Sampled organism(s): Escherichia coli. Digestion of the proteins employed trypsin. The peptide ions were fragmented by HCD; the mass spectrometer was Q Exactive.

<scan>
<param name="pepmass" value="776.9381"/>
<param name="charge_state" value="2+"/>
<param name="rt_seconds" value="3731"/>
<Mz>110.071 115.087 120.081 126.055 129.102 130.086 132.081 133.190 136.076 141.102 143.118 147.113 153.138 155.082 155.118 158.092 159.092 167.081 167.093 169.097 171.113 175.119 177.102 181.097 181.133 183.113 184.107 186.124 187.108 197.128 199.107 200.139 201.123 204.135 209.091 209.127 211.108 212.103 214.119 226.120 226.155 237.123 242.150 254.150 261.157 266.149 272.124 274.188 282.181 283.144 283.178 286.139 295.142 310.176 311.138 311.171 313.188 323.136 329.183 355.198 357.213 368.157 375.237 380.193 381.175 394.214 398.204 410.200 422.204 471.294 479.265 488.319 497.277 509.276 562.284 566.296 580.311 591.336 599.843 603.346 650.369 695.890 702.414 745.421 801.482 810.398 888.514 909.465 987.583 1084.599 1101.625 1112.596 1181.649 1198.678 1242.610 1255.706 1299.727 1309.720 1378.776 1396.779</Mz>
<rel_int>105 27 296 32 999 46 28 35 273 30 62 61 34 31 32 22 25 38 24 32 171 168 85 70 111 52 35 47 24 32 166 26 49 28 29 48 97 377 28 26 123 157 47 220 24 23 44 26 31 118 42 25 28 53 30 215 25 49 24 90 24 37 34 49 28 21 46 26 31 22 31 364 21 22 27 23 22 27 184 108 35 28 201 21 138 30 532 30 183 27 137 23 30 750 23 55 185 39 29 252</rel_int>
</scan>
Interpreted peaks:
175.119 → y1
274.188 → y2
375.237 → y3
488.319 → y4
603.346 → y5
702.414 → y6
801.482 → y7
888.514 → y8
987.583 → y9
1101.625 → y10
1198.678 → y11
599.843 → y11++
1299.727 → y12
650.369 → y12++
1396.779 → y13
254.150 → b2
355.198 → b3
566.296 → b5
158.092 → y1-NH3
471.294 → y4-NH3
1084.599 → y10-NH3
1181.649 → y11-NH3
591.336 → y11-NH3++
129.102 → a1
226.155 → a2
169.097 → VS-H2O internal
171.113 → PT-CO internal
181.097 → PT-H2O internal
183.113 → TV-H2O internal
184.107 → PN-CO internal
186.124 → NV-CO internal
187.108 → VS internal
199.107 → PT internal
201.123 → TV internal
212.103 → PN internal
214.119 → NV internal
311.171 → PNV internal
398.204 → PNVS internal
410.200 → PTPN internal
Proposed peptide: (cam)-VPTPNVSVVDLTVR 85%
Modifications: carbamidomethylation on the N-terminus; Calculated monoisotopic mass: 1551.8621 Da; Taxon: Escherichia coli; Stretches of unproven order: none